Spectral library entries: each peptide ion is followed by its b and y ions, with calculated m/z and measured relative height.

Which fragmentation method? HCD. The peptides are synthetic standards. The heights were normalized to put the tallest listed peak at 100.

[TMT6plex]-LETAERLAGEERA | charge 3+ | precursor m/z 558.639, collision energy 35
246.156 42 y2
316.654 1 y6(2+)
343.254 21 b1
373.196 1 y7(2+)
375.199 100 y3
451.246 39 y8(2+)
465.266 49 b6(2+)
472.297 40 b2
504.241 4 y4
515.767 4 y9(2+)
521.808 9 b7(2+)
551.286 4 y10(2+)
557.327 14 b8(2+)
561.263 53 y5
573.345 29 b3
585.838 16 b9(2+)
601.810 23 y11(2+)
632.300 47 y6
644.382 33 b4
650.359 74 b10(2+)
666.331 8 y12(2+)
714.880 26 b11(2+)
745.384 26 y7
773.424 22 b5

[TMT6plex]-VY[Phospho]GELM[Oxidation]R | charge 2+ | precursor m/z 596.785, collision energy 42
175.119 100 y1
322.154 3 y2
329.239 41 b1
435.238 3 y3
564.281 6 y4
572.268 18 b2
621.302 1 y5
629.290 26 b3
758.332 87 b4
864.332 1 y6
871.416 30 b5

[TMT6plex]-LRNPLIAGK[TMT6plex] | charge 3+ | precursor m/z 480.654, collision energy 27
250.181 8 b2(2+)
252.671 4 y3(2+)
307.203 40 b3(2+)
309.213 4 y4(2+)
355.729 4 b4(2+)
376.276 5 y1
412.271 53 b5(2+)
414.281 2 y6(2+)
433.297 36 y2
468.813 63 b6(2+)
471.303 1 y7(2+)
499.355 2 b2
504.334 100 y3
532.843 3 b8(2+)
549.353 2 y8(2+)
617.418 30 y4
823.535 4 b5
827.555 11 y6
936.619 2 b6

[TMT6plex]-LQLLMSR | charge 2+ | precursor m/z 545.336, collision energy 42
175.119 68 y1
262.151 13 y2
343.254 39 b1
393.191 11 y3
471.313 94 b2
506.276 13 y4
584.397 100 b3
619.360 15 y5
697.481 61 b4
747.418 27 y6
828.521 12 b5

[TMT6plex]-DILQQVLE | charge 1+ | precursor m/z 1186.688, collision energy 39
261.145 2 y2
345.197 100 b1
458.281 64 b2
571.365 48 b3
699.424 43 b4
827.482 29 b5
926.551 5 b6

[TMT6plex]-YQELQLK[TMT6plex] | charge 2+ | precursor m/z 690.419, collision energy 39
376.276 100 y1
393.234 75 b1
489.360 49 y2
494.305 3 y6(2+)
521.292 37 b2
617.418 30 y3
650.335 59 b3
730.502 25 y4
763.419 29 b4
859.545 13 y5
891.477 37 b5
987.604 12 y6
1004.561 10 b6

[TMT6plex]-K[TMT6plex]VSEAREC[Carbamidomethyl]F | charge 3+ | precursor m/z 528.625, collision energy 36
166.086 39 y1
294.218 36 b1(2+)
326.117 27 y2
343.752 19 b2(2+)
387.268 20 b3(2+)
451.789 100 b4(2+)
487.308 51 b5(2+)
611.261 8 y4
629.880 7 b7(2+)
682.298 68 y5
811.340 16 y6
898.372 46 y7
997.441 43 y8

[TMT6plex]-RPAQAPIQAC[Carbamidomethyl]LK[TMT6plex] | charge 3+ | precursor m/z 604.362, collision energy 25
325.199 5 y3(2+)
341.714 8 b4(2+)
360.717 3 y4(2+)
376.276 40 y1
377.232 21 b5(2+)
386.271 7 b1
424.747 8 y5(2+)
425.758 20 b6(2+)
482.301 51 b7(2+)
489.360 30 y2
529.815 24 y7(2+)
546.330 100 b8(2+)
565.334 3 y8(2+)
581.848 60 b9(2+)
649.390 52 y3
661.864 39 b10(2+)
682.420 6 b4
713.408 8 y11(2+)
718.406 17 b11(2+)
720.428 64 y4
753.457 20 b5
848.486 30 y5
850.510 4 b6
963.594 17 b7
1058.623 7 y7
1091.652 6 b8
1162.689 5 b9

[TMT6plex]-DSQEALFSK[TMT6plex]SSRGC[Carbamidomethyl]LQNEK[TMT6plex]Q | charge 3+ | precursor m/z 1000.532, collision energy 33
345.197 100 b1
432.229 23 b2
504.334 58 y2
560.288 35 b3
633.377 19 y3
689.330 74 b4
732.909 14 b9(2+)
747.420 28 y4
760.367 40 b5
768.393 23 y11(2+)
873.452 37 b6
897.991 40 b12(2+)
990.538 65 y13(2+)
1020.520 16 b7
1064.073 28 y14(2+)
1120.615 14 y15(2+)
1127.089 19 b16(2+)
1156.133 47 y16(2+)
1184.110 19 b17(2+)
1205.615 30 y8
1220.655 26 y17(2+)
1248.631 37 b18(2+)
1328.200 51 y19(2+)

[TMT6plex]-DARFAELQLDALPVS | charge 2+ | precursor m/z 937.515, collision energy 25
302.171 66 y3
345.197 12 b1
415.255 5 y4
580.817 2 b8(2+)
637.359 3 b9(2+)
694.872 36 b10(2+)
730.391 42 b11(2+)
786.933 100 b12(2+)
835.459 8 b13(2+)
884.993 22 b14(2+)
919.484 2 b6
1032.568 2 b7
1572.858 7 b12

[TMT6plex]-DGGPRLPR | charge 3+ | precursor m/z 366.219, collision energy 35
136.589 3 y2(2+)
175.119 72 y1
193.132 2 y3(2+)
271.182 3 y4(2+)
272.172 60 y2
319.708 4 y5(2+)
345.197 41 b1
348.219 2 y6(2+)
356.701 71 b5(2+)
376.730 98 y7(2+)
385.256 37 y3
402.219 34 b2
413.243 16 b6(2+)
459.240 100 b3
556.293 2 b4

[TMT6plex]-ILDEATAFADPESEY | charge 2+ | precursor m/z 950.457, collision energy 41
182.081 19 y1
311.124 1 y2
343.254 57 b1
398.156 3 y3
456.338 32 b2
571.365 100 b3
624.251 8 y5
700.408 75 b4
771.445 57 b5
872.493 47 b6
943.530 40 b7
1090.598 13 b8
1161.635 5 b9
1276.662 11 b10

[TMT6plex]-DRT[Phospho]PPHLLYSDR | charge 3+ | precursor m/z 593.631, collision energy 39
175.119 100 y1
251.153 31 b2(2+)
290.146 4 y2
341.660 28 b3(2+)
345.197 21 b1
377.178 10 y3
452.238 29 y7(2+)
500.764 20 y8(2+)
507.242 3 b6(2+)
540.241 30 y4
549.291 46 y9(2+)
653.325 53 y5
766.409 53 y6
903.468 20 y7
1000.521 16 y8
1097.574 30 y9